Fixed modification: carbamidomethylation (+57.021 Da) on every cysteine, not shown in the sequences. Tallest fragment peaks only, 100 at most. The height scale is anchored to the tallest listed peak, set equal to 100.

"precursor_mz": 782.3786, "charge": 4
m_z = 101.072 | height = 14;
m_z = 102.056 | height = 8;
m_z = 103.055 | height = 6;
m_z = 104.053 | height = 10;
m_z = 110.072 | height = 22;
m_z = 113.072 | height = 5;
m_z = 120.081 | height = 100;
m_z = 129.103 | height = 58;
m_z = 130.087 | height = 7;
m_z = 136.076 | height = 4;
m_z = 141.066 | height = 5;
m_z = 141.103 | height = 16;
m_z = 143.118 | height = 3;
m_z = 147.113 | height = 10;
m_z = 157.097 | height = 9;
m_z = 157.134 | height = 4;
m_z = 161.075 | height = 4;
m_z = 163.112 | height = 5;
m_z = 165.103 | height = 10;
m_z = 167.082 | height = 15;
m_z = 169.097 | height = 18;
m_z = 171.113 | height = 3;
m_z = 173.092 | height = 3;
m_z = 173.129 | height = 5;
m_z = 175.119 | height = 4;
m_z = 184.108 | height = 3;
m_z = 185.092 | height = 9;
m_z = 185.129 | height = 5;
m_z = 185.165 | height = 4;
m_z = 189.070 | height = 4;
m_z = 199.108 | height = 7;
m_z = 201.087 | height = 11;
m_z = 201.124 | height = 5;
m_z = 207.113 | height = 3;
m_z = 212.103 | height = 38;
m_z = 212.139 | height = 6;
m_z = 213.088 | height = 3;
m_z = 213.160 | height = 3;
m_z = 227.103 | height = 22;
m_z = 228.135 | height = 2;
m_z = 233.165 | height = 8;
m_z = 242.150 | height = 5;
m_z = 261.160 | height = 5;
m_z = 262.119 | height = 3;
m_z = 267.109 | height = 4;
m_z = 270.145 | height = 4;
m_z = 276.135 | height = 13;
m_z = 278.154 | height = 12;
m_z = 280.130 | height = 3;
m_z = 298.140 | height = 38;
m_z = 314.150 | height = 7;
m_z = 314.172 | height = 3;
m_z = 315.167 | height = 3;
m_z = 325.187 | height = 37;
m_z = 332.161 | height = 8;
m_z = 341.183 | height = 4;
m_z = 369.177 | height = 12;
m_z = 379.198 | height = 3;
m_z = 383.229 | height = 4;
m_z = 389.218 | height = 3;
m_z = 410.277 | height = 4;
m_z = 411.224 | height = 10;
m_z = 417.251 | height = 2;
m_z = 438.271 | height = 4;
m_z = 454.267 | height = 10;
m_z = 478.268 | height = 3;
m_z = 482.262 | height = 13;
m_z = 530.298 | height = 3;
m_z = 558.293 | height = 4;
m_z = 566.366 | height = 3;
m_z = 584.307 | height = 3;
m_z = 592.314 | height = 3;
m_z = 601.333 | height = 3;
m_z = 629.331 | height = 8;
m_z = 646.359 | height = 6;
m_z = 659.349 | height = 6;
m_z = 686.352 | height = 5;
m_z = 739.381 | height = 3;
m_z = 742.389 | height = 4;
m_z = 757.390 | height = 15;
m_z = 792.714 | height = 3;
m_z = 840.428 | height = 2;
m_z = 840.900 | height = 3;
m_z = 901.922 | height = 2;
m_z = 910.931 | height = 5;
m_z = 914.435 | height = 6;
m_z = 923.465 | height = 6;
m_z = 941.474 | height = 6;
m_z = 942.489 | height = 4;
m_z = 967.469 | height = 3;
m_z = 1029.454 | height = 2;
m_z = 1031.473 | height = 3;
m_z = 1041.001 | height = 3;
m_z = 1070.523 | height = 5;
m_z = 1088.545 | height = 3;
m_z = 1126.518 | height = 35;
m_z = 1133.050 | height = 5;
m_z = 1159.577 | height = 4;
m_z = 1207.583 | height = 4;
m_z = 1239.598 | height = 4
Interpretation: no peptide assigned

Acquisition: Derived from Equus caballus. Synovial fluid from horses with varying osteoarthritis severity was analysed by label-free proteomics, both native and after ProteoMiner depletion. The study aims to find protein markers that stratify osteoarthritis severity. Sample conditions: material: synovial fluid; extract: native (no depletion). Digestion was done with trypsin. Run on Q Exactive.